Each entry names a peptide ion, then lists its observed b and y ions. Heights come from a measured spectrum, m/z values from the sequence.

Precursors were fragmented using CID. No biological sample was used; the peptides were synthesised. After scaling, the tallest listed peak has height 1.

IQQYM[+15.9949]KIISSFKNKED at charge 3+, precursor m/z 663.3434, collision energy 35
* 242.150	0.182 b2
* 263.087	0.045 y2
* 370.208	0.091 b3
* 390.698	0.045 y6^2
* 391.182	0.068 y3
* 404.705	0.045 b6^2
* 434.214	0.091 y7^2
* 461.247	0.182 b7^2
* 477.730	0.205 y8^2
* 505.225	0.136 y4
* 517.789	0.091 b8^2
* 533.272	0.091 b4
* 534.272	0.114 y9^2
* 561.305	0.068 b9^2
* 590.814	0.114 y10^2
* 604.821	0.159 b10^2
* 633.320	0.318 y5
* 654.862	0.364 y11^2
* 678.355	0.045 b11^2
* 680.307	0.114 b5
* 728.379	0.159 y12^2
* 742.403	0.114 b12^2
* 780.389	0.205 y6
* 799.424	0.182 b13^2
* 808.402	0.205 b6
* 809.911	0.477 y13^2
* 863.471	0.568 b14^2
* 867.421	0.250 y7
* 873.940	1.000 y14^2
* 921.486	0.273 b7
* 927.993	0.068 b15^2
* 937.969	0.114 y15^2
* 954.453	0.591 y8
* 1034.570	0.091 b8
* 1067.537	0.159 y9
* 1180.621	0.023 y10

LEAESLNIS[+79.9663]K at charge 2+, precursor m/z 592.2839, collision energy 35
* 243.134	0.650 b2
* 314.111	0.240 y2
* 371.181	0.010 y6^2
* 427.195	0.060 y3
* 443.214	0.260 b4
* 471.221	0.050 y8^2
* 530.246	0.070 b5
* 535.742	0.100 y9^2
* 541.238	0.190 y4
* 643.330	0.170 b6
* 654.322	0.110 y5
* 741.354	0.340 y6
* 757.373	0.050 b7
* 870.397	0.180 y7
* 941.434	1.000 y8
* 1037.455	0.010 b9
* 1070.477	0.030 y9

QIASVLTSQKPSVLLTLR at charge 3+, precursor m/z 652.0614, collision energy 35
* 242.150	0.034 b2
* 288.203	0.023 y2
* 313.187	0.011 b3
* 389.251	0.092 y3
* 449.790	0.264 y8^2
* 502.335	0.195 y4
* 513.837	0.161 y9^2
* 528.806	0.011 b10^2
* 577.866	0.080 y10^2
* 612.372	0.034 b6
* 615.419	0.184 y5
* 621.382	0.563 y11^2
* 671.906	0.885 y12^2
* 713.419	0.023 b7
* 714.487	0.057 y6
* 728.448	0.689 y13^2
* 777.983	0.195 y14^2
* 783.467	0.046 b15^2
* 800.451	0.023 b8
* 801.519	0.080 y7
* 821.499	0.207 y15^2
* 857.017	0.747 y16^2
* 898.572	1.000 y8
* 913.559	0.034 y17^2
* 928.510	0.023 b9
* 1026.667	0.034 y9

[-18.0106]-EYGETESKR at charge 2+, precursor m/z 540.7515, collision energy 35
* 175.119	0.120 y1
* 275.103	0.160 b2
* 303.214	0.070 y2
* 310.672	0.160 y5^2
* 332.124	0.040 b3
* 375.193	0.030 y6^2
* 390.246	0.600 y3
* 403.704	0.310 y7^2
* 461.167	0.080 b4
* 485.235	0.030 y8^2
* 519.289	0.430 y4
* 562.214	0.130 b5
* 620.336	1.000 y5
* 691.257	0.020 b6
* 749.379	0.040 y6
* 778.289	0.010 b7
* 806.400	0.090 y7